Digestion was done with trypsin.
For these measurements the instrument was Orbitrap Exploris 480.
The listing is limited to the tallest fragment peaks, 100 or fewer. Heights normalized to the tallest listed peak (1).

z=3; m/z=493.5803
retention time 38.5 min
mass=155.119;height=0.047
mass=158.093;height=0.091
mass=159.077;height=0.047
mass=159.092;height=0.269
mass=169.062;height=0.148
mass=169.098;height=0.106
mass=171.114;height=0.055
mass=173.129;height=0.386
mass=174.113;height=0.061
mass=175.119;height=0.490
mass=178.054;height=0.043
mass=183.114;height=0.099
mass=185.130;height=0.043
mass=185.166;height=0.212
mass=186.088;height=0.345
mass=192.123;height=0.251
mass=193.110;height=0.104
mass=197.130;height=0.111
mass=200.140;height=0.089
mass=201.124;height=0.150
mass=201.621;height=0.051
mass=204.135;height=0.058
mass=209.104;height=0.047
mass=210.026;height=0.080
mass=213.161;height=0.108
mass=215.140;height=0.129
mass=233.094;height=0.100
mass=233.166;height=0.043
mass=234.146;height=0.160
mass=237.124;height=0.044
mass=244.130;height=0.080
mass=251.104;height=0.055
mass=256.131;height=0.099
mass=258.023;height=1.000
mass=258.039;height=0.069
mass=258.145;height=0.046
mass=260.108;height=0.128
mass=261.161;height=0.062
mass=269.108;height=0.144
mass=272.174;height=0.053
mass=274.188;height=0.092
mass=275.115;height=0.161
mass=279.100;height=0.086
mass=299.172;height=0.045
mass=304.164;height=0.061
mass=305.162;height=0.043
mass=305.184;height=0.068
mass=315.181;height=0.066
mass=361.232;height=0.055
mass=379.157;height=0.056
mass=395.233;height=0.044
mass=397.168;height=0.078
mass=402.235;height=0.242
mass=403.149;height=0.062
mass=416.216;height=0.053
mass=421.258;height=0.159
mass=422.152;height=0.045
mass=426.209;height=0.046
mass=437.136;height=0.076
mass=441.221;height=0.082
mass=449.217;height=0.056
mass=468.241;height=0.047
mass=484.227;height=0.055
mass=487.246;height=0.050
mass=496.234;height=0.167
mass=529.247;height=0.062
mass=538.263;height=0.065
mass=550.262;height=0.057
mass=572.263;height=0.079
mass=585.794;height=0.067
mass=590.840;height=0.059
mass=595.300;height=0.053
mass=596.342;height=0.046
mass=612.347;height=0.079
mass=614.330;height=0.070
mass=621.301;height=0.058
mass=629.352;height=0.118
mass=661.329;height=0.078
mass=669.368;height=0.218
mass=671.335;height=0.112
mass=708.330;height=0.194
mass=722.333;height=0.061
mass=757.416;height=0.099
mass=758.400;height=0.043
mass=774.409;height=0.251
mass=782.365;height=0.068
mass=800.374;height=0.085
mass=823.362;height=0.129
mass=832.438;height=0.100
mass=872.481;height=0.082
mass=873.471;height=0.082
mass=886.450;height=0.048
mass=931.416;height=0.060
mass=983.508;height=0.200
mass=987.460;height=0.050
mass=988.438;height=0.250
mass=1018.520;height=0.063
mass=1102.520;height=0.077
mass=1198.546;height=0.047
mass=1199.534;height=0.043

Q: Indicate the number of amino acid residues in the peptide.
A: The peptide is 12 residues long.

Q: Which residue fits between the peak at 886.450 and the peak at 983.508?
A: The gap is 97.058, which matches proline (P), residue mass 97.053.

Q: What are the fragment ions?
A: 158.093 y1-NH3+, 175.119 y1+, 269.108 b2+, 305.162 y2-NH3+, 315.181 y5++, 379.157 b3-H2O+, 397.168 b3+, 421.258 y3+, 468.241 a4+, 496.234 b4+, 629.352 y5+, 671.335 y11++, 722.333 b6+, 757.416 y6+, 886.450 y7+, 983.508 y8+, 987.460 b8+

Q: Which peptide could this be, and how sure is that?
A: HMQVPEQHAVFR
Match probability: 0.99
Other contenders: -